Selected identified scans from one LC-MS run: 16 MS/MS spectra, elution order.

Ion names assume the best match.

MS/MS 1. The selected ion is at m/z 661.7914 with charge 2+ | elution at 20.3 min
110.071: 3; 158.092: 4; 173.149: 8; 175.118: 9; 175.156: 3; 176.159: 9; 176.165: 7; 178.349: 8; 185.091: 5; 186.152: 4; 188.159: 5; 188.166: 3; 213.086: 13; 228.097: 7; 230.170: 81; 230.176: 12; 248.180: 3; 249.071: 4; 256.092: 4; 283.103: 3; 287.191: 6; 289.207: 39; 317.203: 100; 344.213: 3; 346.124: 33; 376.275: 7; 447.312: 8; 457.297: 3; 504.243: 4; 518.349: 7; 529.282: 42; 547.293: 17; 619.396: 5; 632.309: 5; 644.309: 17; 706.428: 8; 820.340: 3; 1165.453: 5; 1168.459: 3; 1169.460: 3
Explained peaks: 175.12 (y(1)), 344.21 (b(1)), 504.24 (b(2)), 158.09 (y(1)-NH3), 230.17 (tag ion)
First choice: (+229.16)-NC(+57.02)PSNC(+57.02)GER
Match confidence: high, 90%
Explained intensity: 20%
Neutral mass: 1321.568 Da
Order not shown by the fragments: P3-E8

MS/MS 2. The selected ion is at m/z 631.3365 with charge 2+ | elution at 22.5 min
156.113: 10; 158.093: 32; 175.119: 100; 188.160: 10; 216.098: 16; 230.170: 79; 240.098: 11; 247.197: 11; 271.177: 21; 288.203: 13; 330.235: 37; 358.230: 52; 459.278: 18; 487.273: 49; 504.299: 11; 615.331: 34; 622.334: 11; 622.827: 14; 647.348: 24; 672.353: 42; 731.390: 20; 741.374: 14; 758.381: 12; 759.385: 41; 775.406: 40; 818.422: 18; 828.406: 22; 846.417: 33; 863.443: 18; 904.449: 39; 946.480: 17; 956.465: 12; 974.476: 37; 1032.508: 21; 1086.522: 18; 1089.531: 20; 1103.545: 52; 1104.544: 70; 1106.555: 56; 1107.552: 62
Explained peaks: 175.12 (y(1)), 288.20 (y(2)), 647.35 (y(6)), 775.41 (y(7)), 904.45 (y(8)), 358.23 (b(1)), 487.27 (b(2)), 615.33 (b(3)), 672.35 (b(4)), 759.39 (b(5)), 846.42 (b(6)), 974.48 (b(7)), 158.09 (y(1)-NH3), 271.18 (y(2)-NH3), 758.38 (y(7)-NH3), 741.37 (b(5)-H2O), 828.41 (b(6)-H2O), 956.47 (b(7)-H2O), 330.24 (a(1)), 459.28 (a(2)), 731.39 (a(5)), 818.42 (a(6)), 946.48 (a(7)), 622.33 (precursor-H2O 2+), 622.83 (precursor-NH3 2+), 216.10 (int SQ), 230.17 (tag ion)
First choice: (+229.16)-QEQGSSQIR
Match confidence: very high, 99%
Explained intensity: 70%
Neutral mass: 1260.658 Da
Order not shown by the fragments: none

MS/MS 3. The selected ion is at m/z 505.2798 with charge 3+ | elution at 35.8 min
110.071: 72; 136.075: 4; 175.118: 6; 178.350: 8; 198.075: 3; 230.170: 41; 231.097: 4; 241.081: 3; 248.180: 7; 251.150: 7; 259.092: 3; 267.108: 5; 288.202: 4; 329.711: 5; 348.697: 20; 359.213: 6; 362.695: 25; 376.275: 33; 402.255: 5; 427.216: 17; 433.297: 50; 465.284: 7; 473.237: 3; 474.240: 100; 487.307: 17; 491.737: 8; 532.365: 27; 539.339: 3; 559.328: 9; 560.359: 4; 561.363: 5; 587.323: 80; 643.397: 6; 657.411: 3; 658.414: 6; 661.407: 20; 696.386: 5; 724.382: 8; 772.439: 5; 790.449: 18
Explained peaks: 376.28 (y(1)), 433.30 (y(2)), 532.37 (y(3)), 661.41 (y(4)), 790.45 (y(5)), 359.21 (b(1)), 474.24 (b(2)), 587.32 (b(3)), 724.38 (b(4)), 362.70 (b(4) 2+), 427.22 (b(5) 2+), 491.74 (b(6) 2+), 643.40 (y(4)-H2O), 772.44 (y(5)-H2O), 559.33 (a(3)), 696.39 (a(4)), 231.10 (int EE-CO), 241.08 (int EE-H2O), 251.15 (int LH), 259.09 (int EE), 267.11 (int HE), 110.07 (immonium H), 230.17 (tag ion)
First choice: (+229.16)-EDLHEEVGK(+229.16)
Match confidence: very high, 99%
Explained intensity: 83%
Organism: Mus musculus
Neutral mass: 1512.818 Da
Order not shown by the fragments: none

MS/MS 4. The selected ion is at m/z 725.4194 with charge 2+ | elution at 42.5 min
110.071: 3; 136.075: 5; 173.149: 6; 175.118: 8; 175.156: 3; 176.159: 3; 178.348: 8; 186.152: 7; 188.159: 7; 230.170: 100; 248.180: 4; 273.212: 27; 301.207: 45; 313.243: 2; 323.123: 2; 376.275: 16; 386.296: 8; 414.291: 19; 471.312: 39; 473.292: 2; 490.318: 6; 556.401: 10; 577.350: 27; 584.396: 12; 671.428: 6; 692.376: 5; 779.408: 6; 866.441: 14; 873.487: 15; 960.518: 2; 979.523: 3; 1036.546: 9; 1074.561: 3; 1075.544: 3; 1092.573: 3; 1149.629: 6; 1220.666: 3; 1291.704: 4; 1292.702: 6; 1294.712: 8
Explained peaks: 376.28 (y(1)), 490.32 (y(2)), 577.35 (y(3)), 692.38 (y(4)), 779.41 (y(5)), 866.44 (y(6)), 979.52 (y(7)), 1036.55 (y(8)), 1149.63 (y(9)), 301.21 (b(1)), 414.29 (b(2)), 471.31 (b(3)), 584.40 (b(4)), 671.43 (b(5)), 873.49 (b(7)), 960.52 (b(8)), 1074.56 (b(9)), 473.29 (y(2)-NH3), 273.21 (a(1)), 386.30 (a(2)), 556.40 (a(4)), 230.17 (tag ion)
First choice: (+229.16)-ALGISSDSNK(+229.16)
Match confidence: very high, 99%
Explained intensity: 82%
Neutral mass: 1448.824 Da
Order not shown by the fragments: none

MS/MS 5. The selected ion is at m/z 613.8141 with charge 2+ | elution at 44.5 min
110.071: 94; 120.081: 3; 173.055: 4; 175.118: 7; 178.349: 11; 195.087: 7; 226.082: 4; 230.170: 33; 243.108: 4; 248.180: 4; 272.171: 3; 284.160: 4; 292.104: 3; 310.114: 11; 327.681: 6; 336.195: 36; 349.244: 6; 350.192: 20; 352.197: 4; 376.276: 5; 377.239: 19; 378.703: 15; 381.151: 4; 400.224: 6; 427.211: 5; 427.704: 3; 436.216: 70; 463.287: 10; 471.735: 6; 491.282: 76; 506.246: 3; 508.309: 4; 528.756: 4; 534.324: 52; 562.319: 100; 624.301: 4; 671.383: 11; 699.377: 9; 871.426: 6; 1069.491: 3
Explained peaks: 175.12 (y(1)), 272.17 (y(2)), 624.30 (b(3)), 352.20 (y(3)-NH3), 120.08 (immonium F), 230.17 (tag ion)
First choice: (+229.16)-C(+57.02)YAFSPPR
Match confidence: high, 90%
Explained intensity: 8%
Organism: Homo sapiens
Neutral mass: 1225.614 Da
Order not shown by the fragments: C1-A3, F4-P6

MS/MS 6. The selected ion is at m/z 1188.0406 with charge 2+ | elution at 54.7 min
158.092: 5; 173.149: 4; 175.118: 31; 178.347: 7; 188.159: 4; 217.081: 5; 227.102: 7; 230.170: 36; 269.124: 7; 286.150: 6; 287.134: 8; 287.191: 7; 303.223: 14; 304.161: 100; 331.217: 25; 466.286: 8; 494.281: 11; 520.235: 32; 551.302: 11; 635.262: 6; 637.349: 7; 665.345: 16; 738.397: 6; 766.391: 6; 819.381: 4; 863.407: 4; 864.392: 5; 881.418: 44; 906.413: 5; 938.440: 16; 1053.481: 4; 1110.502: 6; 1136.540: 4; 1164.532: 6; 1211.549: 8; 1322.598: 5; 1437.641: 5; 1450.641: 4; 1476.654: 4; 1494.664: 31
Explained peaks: 175.12 (y(1)), 304.16 (y(2)), 520.24 (y(4)), 635.26 (y(5)), 819.38 (y(7)), 906.41 (y(8)), 1053.48 (y(9)), 1110.50 (y(10)), 1211.55 (y(11)), 1437.64 (y(13)), 1494.66 (y(14)), 331.22 (b(1)), 494.28 (b(2)), 551.30 (b(3)), 665.35 (b(4)), 766.39 (b(5)), 881.42 (b(6)), 938.44 (b(7)), 1164.53 (b(9)), 1322.60 (b(11)), 158.09 (y(1)-NH3), 286.15 (y(2)-H2O), 287.13 (y(2)-NH3), 1476.65 (y(14)-H2O), 863.41 (b(6)-H2O), 864.39 (b(6)-NH3), 303.22 (a(1)), 466.29 (a(2)), 637.35 (a(4)), 738.40 (a(5)), 1136.54 (a(9)), 217.08 (int TD), 227.10 (int PE), 230.17 (tag ion)
First choice: (+229.16)-TYGNTDGPETGFSAIDTDER
Match confidence: very high, 99%
Explained intensity: 94%
Organism: Homo sapiens
Neutral mass: 2374.067 Da
Order not shown by the fragments: P8-E9, A14-I15, T17-D18

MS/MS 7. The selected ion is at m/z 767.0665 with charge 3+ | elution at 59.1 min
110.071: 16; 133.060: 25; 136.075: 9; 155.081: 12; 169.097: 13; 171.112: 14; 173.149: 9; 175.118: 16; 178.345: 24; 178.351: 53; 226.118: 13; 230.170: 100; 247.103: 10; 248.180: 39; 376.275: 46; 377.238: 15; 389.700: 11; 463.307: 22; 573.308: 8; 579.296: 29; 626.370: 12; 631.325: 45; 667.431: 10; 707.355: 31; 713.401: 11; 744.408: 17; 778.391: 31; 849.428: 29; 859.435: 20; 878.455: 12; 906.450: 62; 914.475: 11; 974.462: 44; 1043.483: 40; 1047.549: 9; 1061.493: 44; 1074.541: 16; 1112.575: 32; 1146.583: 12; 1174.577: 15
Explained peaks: 376.28 (y(1)), 463.31 (y(2)), 626.37 (y(3)), 713.40 (y(4)), 914.48 (y(6)), 1112.58 (y(8)), 377.24 (b(1)), 579.30 (b(3)), 707.36 (b(4)), 778.39 (b(5)), 849.43 (b(6)), 906.45 (b(7)), 1074.54 (b(9)), 878.46 (a(7)), 226.12 (int AGP), 136.08 (immonium Y), 230.17 (tag ion)
First choice: (+229.16)-FSDQAAGPAIPTSNSYSK(+229.16)
Match confidence: very high, 99%
Explained intensity: 49%
Organism: Homo sapiens
Neutral mass: 2298.178 Da
Order not shown by the fragments: S2-D3, P8-A9, P11-T12, S13-N14

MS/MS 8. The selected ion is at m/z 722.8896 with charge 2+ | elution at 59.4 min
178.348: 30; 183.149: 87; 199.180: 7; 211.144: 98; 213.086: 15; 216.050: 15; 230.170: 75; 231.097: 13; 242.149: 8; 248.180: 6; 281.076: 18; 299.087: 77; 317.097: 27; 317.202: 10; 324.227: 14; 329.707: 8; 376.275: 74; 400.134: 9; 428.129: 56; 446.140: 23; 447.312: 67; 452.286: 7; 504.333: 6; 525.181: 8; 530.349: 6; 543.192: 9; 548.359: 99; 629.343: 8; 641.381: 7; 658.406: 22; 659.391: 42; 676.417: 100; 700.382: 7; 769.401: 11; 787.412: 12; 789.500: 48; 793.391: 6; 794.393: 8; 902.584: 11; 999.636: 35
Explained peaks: 376.28 (y(1)), 317.20 (b(1)), 230.17 (tag ion)
First choice: (+229.16)-SFEM(+15.99)TVEK(+229.16)
Match confidence: high, 90%
Explained intensity: 13%
Neutral mass: 1443.765 Da
Order not shown by the fragments: F2-E7

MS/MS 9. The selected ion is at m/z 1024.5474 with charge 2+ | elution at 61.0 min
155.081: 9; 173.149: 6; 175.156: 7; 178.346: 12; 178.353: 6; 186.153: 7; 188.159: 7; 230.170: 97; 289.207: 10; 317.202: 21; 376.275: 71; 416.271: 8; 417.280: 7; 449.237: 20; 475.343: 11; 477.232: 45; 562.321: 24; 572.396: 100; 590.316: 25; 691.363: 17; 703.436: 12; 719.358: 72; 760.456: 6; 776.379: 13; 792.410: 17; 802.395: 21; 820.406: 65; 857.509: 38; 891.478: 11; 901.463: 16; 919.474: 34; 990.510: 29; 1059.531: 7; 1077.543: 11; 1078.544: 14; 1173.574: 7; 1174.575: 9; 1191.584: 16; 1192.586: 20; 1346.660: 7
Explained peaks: 376.28 (y(1)), 475.34 (y(2)), 572.40 (y(3)), 703.44 (y(4)), 760.46 (y(5)), 857.51 (y(6)), 317.20 (b(1)), 477.23 (b(2)), 590.32 (b(3)), 719.36 (b(4)), 820.41 (b(5)), 919.47 (b(6)), 990.51 (b(7)), 1077.54 (b(8)), 1191.58 (b(9)), 802.40 (b(5)-H2O), 901.46 (b(6)-H2O), 1059.53 (b(8)-H2O), 1173.57 (b(9)-H2O), 289.21 (a(1)), 449.24 (a(2)), 562.32 (a(3)), 691.36 (a(4)), 792.41 (a(5)), 891.48 (a(6)), 155.08 (int PG), 230.17 (tag ion), 1078.54 (b(8) isotope), 1174.58 (b(9)-H2O isotope), 1192.59 (b(9) isotope)
First choice: (+229.16)-SC(+57.02)LETVASNPGMPVK(+229.16)
Match confidence: very high, 99%
Explained intensity: 91%
Organism: Homo sapiens
Neutral mass: 2047.080 Da
Order not shown by the fragments: none

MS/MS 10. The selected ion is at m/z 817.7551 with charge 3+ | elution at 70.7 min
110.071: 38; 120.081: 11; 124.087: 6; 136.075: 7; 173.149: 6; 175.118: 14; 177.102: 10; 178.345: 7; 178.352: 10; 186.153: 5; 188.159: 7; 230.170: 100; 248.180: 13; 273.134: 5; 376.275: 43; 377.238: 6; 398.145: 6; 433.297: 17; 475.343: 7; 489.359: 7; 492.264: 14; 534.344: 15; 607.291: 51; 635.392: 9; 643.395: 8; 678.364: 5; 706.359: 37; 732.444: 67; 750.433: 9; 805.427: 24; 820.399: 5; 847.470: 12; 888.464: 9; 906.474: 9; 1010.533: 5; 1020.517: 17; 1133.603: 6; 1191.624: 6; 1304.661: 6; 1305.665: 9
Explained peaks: 376.28 (y(1)), 433.30 (y(2)), 534.34 (y(3)), 635.39 (y(4)), 732.44 (y(5)), 847.47 (y(6)), 1010.53 (y(7)), 377.24 (b(1)), 492.26 (b(2)), 607.29 (b(3)), 706.36 (b(4)), 805.43 (b(5)), 906.47 (b(6)), 1020.52 (b(7)), 1133.60 (b(8)), 1304.66 (b(10)), 888.46 (b(6)-H2O), 678.36 (a(4)), 110.07 (immonium H), 120.08 (immonium F), 136.08 (immonium Y), 230.17 (tag ion), 1305.67 (b(10) isotope)
First choice: (+229.16)-FDDVVTNLGNHYDPTTGK(+229.16)
Match confidence: very high, 99%
Explained intensity: 80%
Neutral mass: 2450.243 Da
Order not shown by the fragments: G9-N10

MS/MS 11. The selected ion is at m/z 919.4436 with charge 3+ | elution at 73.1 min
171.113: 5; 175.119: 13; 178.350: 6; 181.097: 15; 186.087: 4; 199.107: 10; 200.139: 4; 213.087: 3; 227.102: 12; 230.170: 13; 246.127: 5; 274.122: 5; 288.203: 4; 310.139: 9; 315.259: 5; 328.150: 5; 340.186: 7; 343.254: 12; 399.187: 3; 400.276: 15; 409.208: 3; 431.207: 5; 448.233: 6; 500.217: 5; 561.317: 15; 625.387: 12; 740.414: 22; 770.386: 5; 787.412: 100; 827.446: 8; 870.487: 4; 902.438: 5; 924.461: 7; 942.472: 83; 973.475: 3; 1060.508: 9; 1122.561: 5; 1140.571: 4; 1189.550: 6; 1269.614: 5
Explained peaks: 175.12 (y(1)), 288.20 (y(2)), 448.23 (y(3)), 561.32 (y(4)), 787.41 (y(6)), 902.44 (y(7)), 973.48 (y(8)), 1060.51 (y(9)), 1189.55 (y(10)), 343.25 (b(1)), 400.28 (b(2)), 625.39 (b(4)), 740.41 (b(5)), 827.45 (b(6)), 942.47 (b(7)), 1140.57 (b(9)), 1269.61 (b(10)), 431.21 (y(3)-NH3), 770.39 (y(6)-NH3), 924.46 (b(7)-H2O), 1122.56 (b(9)-H2O), 315.26 (a(1)), 171.11 (int PT-CO), 181.10 (int PT-H2O), 186.09 (int AN), 199.11 (int PT), 213.09 (int DP), 227.10 (int PE), 246.13 (int LC(+57.02)-CO), 274.12 (int LC(+57.02)), 310.14 (int PTE-H2O), 328.15 (int PTE), 340.19 (int PEL), 399.19 (int PTEA), 500.22 (int PELC(+57.02)), 230.17 (tag ion)
First choice: (+229.16)-LGPQDSDPTEANLESADPELC(+57.02)IR
Match confidence: very high, 99%
Explained intensity: 96%
Organism: Homo sapiens
Neutral mass: 2755.309 Da
Order not shown by the fragments: P3-Q4, P8-T9, A11-L13, P18-E19

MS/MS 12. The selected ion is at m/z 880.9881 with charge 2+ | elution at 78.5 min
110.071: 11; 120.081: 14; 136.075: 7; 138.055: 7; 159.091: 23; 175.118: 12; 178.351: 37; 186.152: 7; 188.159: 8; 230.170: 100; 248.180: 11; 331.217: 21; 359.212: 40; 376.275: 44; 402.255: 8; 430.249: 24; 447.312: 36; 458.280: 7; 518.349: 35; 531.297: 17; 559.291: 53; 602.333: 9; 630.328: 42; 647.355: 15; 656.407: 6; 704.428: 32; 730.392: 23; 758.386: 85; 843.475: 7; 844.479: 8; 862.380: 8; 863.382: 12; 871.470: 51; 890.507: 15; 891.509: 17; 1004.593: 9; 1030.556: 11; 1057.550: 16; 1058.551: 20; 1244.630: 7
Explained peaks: 376.28 (y(1)), 447.31 (y(2)), 518.35 (y(3)), 704.43 (y(4)), 890.51 (y(5)), 359.21 (b(1)), 430.25 (b(2)), 559.29 (b(3)), 630.33 (b(4)), 758.39 (b(5)), 871.47 (b(6)), 1057.55 (b(7)), 331.22 (a(1)), 402.26 (a(2)), 531.30 (a(3)), 602.33 (a(4)), 730.39 (a(5)), 843.48 (a(6)), 159.09 (immonium W), 230.17 (tag ion), 891.51 (y(5) isotope), 1058.55 (b(7) isotope)
First choice: (+229.16)-EAEAQLWWAAK(+229.16)
Match confidence: very high, 99%
Explained intensity: 78%
Organism: Homo sapiens
Neutral mass: 1759.962 Da
Order not shown by the fragments: none

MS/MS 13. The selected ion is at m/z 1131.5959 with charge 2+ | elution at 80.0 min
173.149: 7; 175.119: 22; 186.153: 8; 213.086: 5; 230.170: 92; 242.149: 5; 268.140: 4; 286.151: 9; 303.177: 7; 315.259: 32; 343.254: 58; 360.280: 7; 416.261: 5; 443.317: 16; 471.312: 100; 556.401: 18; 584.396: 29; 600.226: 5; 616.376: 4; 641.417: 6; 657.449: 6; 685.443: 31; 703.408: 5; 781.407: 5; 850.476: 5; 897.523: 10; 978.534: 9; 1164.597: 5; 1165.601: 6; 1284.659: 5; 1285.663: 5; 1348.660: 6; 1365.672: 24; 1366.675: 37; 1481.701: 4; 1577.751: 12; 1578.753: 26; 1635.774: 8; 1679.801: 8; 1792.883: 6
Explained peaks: 175.12 (y(1)), 303.18 (y(2)), 416.26 (y(3)), 616.38 (y(5)), 703.41 (y(6)), 850.48 (y(7)), 978.53 (y(8)), 1164.60 (y(10)), 1365.67 (y(12)), 1577.75 (y(14)), 343.25 (b(1)), 471.31 (b(2)), 584.40 (b(3)), 685.44 (b(4)), 897.52 (b(6)), 1284.66 (b(10)), 286.15 (y(2)-NH3), 315.26 (a(1)), 443.32 (a(2)), 556.40 (a(3)), 657.45 (a(4)), 213.09 (int PD), 242.15 (int QI), 600.23 (int PDSNGE), 230.17 (tag ion), 1165.60 (y(10) isotope), 1285.66 (b(10) isotope), 1366.68 (y(12) isotope)
First choice: (+229.16)-LQITPDSNGEQFSSLIQR
Match confidence: very high, 99%
Explained intensity: 86%
Neutral mass: 2261.177 Da
Order not shown by the fragments: P5-D6, S7-N8, G9-E10, S14-L15

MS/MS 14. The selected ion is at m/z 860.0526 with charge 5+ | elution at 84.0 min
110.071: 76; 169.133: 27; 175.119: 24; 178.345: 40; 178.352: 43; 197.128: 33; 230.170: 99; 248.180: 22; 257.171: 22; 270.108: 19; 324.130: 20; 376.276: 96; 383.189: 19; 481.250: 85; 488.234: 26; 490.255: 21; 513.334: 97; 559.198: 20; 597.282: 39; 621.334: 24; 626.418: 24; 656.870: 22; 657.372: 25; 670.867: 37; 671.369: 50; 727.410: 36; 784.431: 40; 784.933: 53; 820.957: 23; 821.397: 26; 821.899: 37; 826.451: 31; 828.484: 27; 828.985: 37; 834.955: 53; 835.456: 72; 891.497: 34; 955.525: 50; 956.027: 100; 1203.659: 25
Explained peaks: 376.28 (y(1)), 513.33 (y(2)), 257.17 (y(2) 2+), 626.42 (y(3)), 821.40 (y(13) 2+), 621.33 (b(10) 2+), 670.87 (b(11) 2+), 727.41 (b(12) 2+), 784.43 (b(13) 2+), 834.96 (b(14) 2+), 891.50 (b(15) 2+), 955.53 (b(16) 2+), 270.11 (int PGD), 324.13 (int ADH), 383.19 (int IPGD), 559.20 (int PGDSSD), 110.07 (immonium H), 230.17 (tag ion), 671.37 (b(11) 2+ isotope), 784.93 (b(13) 2+ isotope), 821.90 (y(13) 2+ isotope), 835.46 (b(14) 2+ isotope), 956.03 (b(16) 2+ isotope)
First choice: (+229.16)-SC(+57.02)GALRPVNGVINTLQPVLADHIPGDSSDAEEQLHK(+229.16)
Match confidence: high, 90%
Explained intensity: 67%
Organism: Homo sapiens
Neutral mass: 4295.227 Da
Order not shown by the fragments: S1-G10, P17-I23, P24-Q33

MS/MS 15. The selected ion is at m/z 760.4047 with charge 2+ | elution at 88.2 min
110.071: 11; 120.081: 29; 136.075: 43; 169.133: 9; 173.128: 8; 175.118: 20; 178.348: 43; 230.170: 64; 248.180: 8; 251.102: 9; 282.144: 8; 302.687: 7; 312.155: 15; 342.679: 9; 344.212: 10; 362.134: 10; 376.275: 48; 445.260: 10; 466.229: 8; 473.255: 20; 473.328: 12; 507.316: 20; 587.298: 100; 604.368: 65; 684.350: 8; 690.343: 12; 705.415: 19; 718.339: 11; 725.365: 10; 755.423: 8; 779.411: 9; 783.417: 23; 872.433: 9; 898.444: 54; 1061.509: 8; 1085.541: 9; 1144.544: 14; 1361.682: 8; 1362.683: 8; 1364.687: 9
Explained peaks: 175.12 (y(1)), 725.37 (b(5)), 872.43 (b(6)), 1085.54 (b(8)), 120.08 (immonium F), 136.08 (immonium Y), 230.17 (tag ion)
First choice: (+229.16)-SAYSSFVNLFR
Match confidence: high, 90%
Explained intensity: 23%
Neutral mass: 1518.795 Da
Order not shown by the fragments: S1-S5, V7-N8, L9-F10

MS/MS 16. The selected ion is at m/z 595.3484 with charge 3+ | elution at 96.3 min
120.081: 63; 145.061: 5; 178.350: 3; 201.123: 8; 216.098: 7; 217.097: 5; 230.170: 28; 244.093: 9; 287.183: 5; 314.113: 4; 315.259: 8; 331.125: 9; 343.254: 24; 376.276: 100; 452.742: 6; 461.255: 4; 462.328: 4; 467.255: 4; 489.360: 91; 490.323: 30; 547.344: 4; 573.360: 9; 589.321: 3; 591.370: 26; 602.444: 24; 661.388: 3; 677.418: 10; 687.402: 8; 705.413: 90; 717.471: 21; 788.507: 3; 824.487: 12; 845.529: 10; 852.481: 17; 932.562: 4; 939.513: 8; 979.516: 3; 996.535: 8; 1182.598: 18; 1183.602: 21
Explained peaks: 376.28 (y(1)), 489.36 (y(2)), 602.44 (y(3)), 717.47 (y(4)), 788.51 (y(5)), 845.53 (y(6)), 932.56 (y(7)), 343.25 (b(1)), 490.32 (b(2)), 591.37 (b(3)), 705.41 (b(4)), 852.48 (b(5)), 939.51 (b(6)), 996.54 (b(7)), 1182.60 (b(9)), 573.36 (b(3)-H2O), 687.40 (b(4)-H2O), 979.52 (b(7)-NH3), 315.26 (a(1)), 462.33 (a(2)), 677.42 (a(4)), 824.49 (a(5)), 145.06 (int SG), 216.10 (int TN), 244.09 (int GAD), 331.13 (int SGAD), 120.08 (immonium F), 230.17 (tag ion), 1183.60 (b(9) isotope)
First choice: (+229.16)-LFTNFSGADLLK(+229.16)
Match confidence: very high, 99%
Explained intensity: 93%
Neutral mass: 1783.023 Da
Order not shown by the fragments: none

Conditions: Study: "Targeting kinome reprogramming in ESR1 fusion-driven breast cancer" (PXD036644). Species in the dataset: Homo sapiens and Mus musculus. Sample details: material: patient-derived xenograft tumor; clinical group: ER-positive breast cancer; fraction: 05. Digestion protease: trypsin. Note that the data were acquired on LTQ Orbitrap with HCD fragmentation.